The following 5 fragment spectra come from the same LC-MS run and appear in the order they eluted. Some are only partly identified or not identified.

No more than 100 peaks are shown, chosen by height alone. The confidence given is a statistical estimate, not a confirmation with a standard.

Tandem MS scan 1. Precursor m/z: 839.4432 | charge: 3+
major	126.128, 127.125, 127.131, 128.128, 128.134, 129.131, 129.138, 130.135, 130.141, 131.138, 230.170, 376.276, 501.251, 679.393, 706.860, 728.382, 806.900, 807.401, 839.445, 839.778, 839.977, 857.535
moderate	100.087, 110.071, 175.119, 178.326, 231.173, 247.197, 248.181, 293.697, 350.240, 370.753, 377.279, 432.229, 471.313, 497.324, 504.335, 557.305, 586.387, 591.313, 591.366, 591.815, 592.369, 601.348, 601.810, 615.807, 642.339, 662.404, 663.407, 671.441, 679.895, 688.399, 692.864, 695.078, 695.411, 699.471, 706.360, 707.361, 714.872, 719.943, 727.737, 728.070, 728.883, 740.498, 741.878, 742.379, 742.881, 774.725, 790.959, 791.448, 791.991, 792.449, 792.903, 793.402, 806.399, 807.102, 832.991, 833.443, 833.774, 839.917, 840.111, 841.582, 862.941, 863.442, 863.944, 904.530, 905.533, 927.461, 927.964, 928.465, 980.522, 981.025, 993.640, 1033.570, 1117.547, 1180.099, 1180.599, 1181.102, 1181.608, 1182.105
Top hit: (+229.16)-QK(+229.16)YEETHAELEASQK(+229.16), carrying a potassium ion in place of a proton (+37.956 Da) at an undetermined site [probable]
Fragment annotation: precursor^3 13C 839.778, whole tag 230.170, b_9^2 806.900, reporter ion 129.138, reporter ion 127.131, reporter ion 128.134, reporter ion 128.128, reporter ion 126.128, y_1 376.276, reporter ion 130.135, reporter ion 131.138, reporter ion 130.141, reporter ion 127.125, b_7^2 706.860, b_9^2 13C 807.401, reporter ion 129.131, precursor^3 839.445, b_8^2 742.379, y_3 591.366, b_10^2 863.442, precursor^3 13C2 840.111, b_11^2 13C 928.465, b_7^2 13C 707.361, y_4 662.404, y_5 791.448, b_11^2 927.964, b_8^2 13C 742.881, precursor-17^3 833.774, b_10^2 13C 863.944, y_5 13C 792.449, Imm-H 110.071, y_4 13C 663.407, y_2 504.335, y_6 904.530, y_1 13C 377.279, y_6 13C 905.533, precursor-18^3 833.443, whole tag 13C 231.173, y_7 1033.570, y_3 13C 592.369

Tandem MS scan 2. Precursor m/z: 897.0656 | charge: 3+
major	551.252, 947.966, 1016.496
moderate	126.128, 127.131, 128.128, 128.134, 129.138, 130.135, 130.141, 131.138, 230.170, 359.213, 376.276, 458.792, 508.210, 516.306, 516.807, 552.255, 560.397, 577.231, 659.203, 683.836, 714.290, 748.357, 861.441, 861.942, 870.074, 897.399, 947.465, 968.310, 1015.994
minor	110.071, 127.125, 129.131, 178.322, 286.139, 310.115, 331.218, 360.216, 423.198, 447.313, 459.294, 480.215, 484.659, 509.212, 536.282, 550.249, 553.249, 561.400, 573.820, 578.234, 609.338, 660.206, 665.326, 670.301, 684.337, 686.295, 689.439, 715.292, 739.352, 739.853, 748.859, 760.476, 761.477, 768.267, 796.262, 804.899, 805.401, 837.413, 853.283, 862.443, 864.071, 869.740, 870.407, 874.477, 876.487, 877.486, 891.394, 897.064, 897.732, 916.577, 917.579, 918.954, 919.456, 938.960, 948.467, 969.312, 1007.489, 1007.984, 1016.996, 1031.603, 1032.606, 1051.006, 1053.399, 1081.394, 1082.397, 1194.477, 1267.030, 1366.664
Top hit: (+229.16)-EC(+45.99)C(+47.98)HGDLLEC(+45.99)ADDRAELAK(+229.16) [probable]
Modified residues: a TMT 6/10/11-plex tag on the N-terminus, methylthio (MMTS) blocking on C2, trioxidation on C3, methylthio (MMTS) blocking on C10 and a TMT 6/10/11-plex tag on K19
Calculated mass: 2688.1728 Da
Protein: Albumin (Alb, P07724)
Fragment annotation: y_16^2 13C 1016.496, y_15^2 13C 947.966, y_15^2 947.465, y_7^2 516.306, b_2 508.210, y_16^2 1015.994, y_13^2 13C 861.942, y_6^2 458.792, b_1 359.213, y_13^2 861.441, whole tag 230.170, y_7^2 13C 516.807, reporter ion 130.141, b_6 968.310, reporter ion 128.134, reporter ion 126.128, reporter ion 130.135, y_1 376.276, reporter ion 127.131, reporter ion 131.138, y_10^2 683.836, reporter ion 129.138, y_11^2 748.357, b_3 659.203, y_3 560.397, reporter ion 128.128, y_2 447.313, reporter ion 129.131, y_10^2 13C 684.337, y_12^2 804.899, y_12^2 13C 805.401, y_14^2 13C 919.456, y_6^2 13C 459.294, y_11^2 13C 748.859, y_5 760.476, reporter ion 127.125, y_15^2 13C2 948.467, a_4 768.267, y_16^2 13C2 1016.996, a_2 480.215, y_14^2 918.954, b_7 1081.394, y_16-17^2 1007.489, b_4 796.262, b_6 13C 969.312, a_1 331.218, y_4 689.439, b_2 13C 509.212, precursor^3 897.064, y_7 1031.603, precursor-17^3 891.394, y_6 916.577, b_7 13C 1082.397, y_8^2 573.820, b_6^2 484.659, internal HGD 310.115, y_15-17^2 938.960, y_9^2 609.338, b_5 853.283, Imm-H 110.071, y_13^2 13C2 862.443, y_3 13C 561.400, y_5 13C 761.477, internal HGDL 423.198, b_3 13C 660.206, y_11-18^2 739.352, y_10 1366.664, y_16-17^2 13C 1007.984, b_8 1194.477, y_7 13C 1032.606, a_7 1053.399, internal GDL 286.139, y_11-18^2 13C 739.853, y_6 13C 917.579, b_1 13C 360.216

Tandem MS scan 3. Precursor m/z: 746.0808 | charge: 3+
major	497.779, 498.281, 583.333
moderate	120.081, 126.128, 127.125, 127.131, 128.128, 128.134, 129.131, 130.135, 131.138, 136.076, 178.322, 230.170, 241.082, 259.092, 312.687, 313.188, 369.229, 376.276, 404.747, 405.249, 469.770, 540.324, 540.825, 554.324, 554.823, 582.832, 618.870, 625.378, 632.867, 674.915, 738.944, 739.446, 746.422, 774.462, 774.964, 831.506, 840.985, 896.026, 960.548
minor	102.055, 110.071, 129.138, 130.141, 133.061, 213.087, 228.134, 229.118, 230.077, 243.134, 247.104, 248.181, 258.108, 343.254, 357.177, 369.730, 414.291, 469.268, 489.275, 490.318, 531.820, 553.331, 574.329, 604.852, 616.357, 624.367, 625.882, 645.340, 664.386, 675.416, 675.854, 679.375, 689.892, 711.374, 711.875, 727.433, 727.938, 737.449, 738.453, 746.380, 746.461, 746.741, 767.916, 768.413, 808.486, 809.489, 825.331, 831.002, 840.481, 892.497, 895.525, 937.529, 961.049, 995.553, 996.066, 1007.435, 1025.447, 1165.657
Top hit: (+229.16)-LASYLDK(+229.16)VQALEEANN [probable]
Modified residues: a TMT 6/10/11-plex tag on the N-terminus and a TMT 6/10/11-plex tag on K7
Calculated mass: 2235.2153 Da
Protein: Keratin, type I cytoskeletal 9 (KRT9, P35527)
Cleavage: one end was not made by the enzyme
Fragment annotation: whole tag 230.170, b_10^2 13C 774.964, b_9^2 13C 739.446, b_9^2 738.944, b_12^2 13C 896.026, b_10^2 774.462, b_7^2 625.378, reporter ion 126.128, reporter ion 127.131, reporter ion 128.134, reporter ion 130.135, reporter ion 128.128, reporter ion 131.138, b_11^2 13C 831.506, reporter ion 127.125, Imm-Y 136.076, reporter ion 129.131, b_8^2 674.915, b_7^2 13C 625.882, b_12^2 895.525, reporter ion 130.141, b_8^2 13C 675.416, reporter ion 129.138, y_1 133.061, Imm-E 102.055, b_11^2 831.002, y_2-17 230.077, b_6 892.497, b_1 343.254, b_4 664.386, y_2 247.104, b_2 414.291

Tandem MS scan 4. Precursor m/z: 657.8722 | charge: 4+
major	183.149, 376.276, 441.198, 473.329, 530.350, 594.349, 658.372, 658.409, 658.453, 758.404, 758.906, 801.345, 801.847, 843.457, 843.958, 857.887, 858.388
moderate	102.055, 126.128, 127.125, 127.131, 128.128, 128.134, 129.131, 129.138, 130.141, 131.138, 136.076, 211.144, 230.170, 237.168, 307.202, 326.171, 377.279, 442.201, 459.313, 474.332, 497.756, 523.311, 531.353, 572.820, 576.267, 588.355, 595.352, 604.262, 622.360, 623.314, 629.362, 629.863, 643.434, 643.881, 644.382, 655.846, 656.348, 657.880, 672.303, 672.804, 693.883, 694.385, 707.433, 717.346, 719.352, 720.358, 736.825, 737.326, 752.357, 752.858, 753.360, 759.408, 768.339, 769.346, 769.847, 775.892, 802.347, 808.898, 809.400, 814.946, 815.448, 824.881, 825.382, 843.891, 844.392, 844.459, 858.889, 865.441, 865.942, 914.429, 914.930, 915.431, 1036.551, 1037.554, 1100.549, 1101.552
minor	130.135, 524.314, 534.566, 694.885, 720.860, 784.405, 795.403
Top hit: (+229.16)-RPFTQN(+0.98)LGLEELGIELDPK(+229.16) [possible]; alternatively (+229.16)-RPFTQ(+0.98)NLGLEELGIELDPK(+229.16) [unlikely]
Protein: Dihydrolipoyl dehydrogenase, mitochondrial (Dld, O08749)
Fragment annotation under the best match: y_2 473.329, b_13^2 843.457, b_11^2 758.404, b_13^2 13C 843.958, y_1 376.276, b_11^2 13C 758.906, b_10^2 693.883, whole tag 230.170, b_13^2 13C2 844.459, internal LDP 326.171, b_10^2 13C 694.385, y_2^2 237.168, y_2 13C 474.332, b_9^2 629.362, y_3 588.355, b_11^2 13C2 759.408, b_8^2 572.820, b_12^2 814.946, b_12^2 13C 815.448, reporter ion 128.128, reporter ion 127.125, b_9^2 13C 629.863, reporter ion 127.131, y_1 13C 377.279, reporter ion 129.138, reporter ion 128.134, reporter ion 129.131, reporter ion 126.128, reporter ion 130.141, Imm-E 102.055, reporter ion 131.138, reporter ion 130.135, b_10^2 13C2 694.885

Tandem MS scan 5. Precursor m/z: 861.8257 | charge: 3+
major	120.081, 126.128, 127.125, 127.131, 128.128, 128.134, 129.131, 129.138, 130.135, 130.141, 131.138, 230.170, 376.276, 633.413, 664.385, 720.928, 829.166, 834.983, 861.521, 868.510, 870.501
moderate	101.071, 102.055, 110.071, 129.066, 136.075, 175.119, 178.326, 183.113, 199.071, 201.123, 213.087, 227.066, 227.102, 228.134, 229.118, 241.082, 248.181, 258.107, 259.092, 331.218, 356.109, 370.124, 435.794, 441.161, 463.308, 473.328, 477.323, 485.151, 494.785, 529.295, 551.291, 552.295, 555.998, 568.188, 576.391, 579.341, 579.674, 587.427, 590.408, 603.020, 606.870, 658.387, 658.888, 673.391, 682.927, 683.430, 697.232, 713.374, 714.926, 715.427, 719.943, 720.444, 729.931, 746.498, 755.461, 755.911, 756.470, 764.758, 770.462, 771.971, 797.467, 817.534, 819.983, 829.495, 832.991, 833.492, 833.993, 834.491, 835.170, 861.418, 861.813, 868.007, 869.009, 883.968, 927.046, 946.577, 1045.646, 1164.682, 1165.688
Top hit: (+229.16)-TLK(+229.16)S(+79.97)GLGDDLVQ(+0.98)ALGLSK(+229.16) [probable]
Modified residues: a TMT 6/10/11-plex tag on the N-terminus, a TMT 6/10/11-plex tag on K3, phosphorylation on S4, deamidation on Q12 and a TMT 6/10/11-plex tag on K18
Calculated mass: 2582.4541 Da
Protein: FH1/FH2 domain-containing protein 1 (Fhod1, Q6P9Q4)
Fragment annotation: whole tag 230.170, y_1 376.276, precursor-98^3 829.166, y_4 633.413, reporter ion 128.134, reporter ion 127.131, b_12-98^2 834.983, b_9-98^2 664.385, reporter ion 127.125, reporter ion 129.131, reporter ion 130.141, reporter ion 131.138, b_13-98^2 870.501, reporter ion 126.128, reporter ion 128.128, reporter ion 129.138, b_10-98^2 720.928, reporter ion 130.135, b_11-98^2 770.462, y_7 946.577, y_2 463.308, y_5 746.498, y_6 817.534, b_8-98^2 606.870, b_9^2 713.374, y_3 576.391, b_12^2 883.968, b_4-98^2 435.794, y_8 1045.646, precursor-98^3 13C 829.495, internal GLG 228.134, b_14-98^2 927.046, b_1 331.218

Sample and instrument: The biological source of the sample is Mus musculus. The study asks how the natural compound Corylin delays aging in mice, using proteome, phosphoproteome and lysine acetylome profiling of quadriceps, kidney and liver from male and female mice. Young, aged, and aged Corylin-treated mice are compared, with samples multiplexed by TMT 10-plex labeling alongside a pooled reference channel. These runs are the phosphoproteome part. Sample conditions: strain: C57BL/6J; material: quadriceps muscle; extract: TiO2 phosphopeptide enrichment (acetyl-lysine flow-through); sex: male; mixed groups: young, aged, aged + Corylin, pooled reference. The protease here was trypsin. The data come from Orbitrap Fusion Lumos.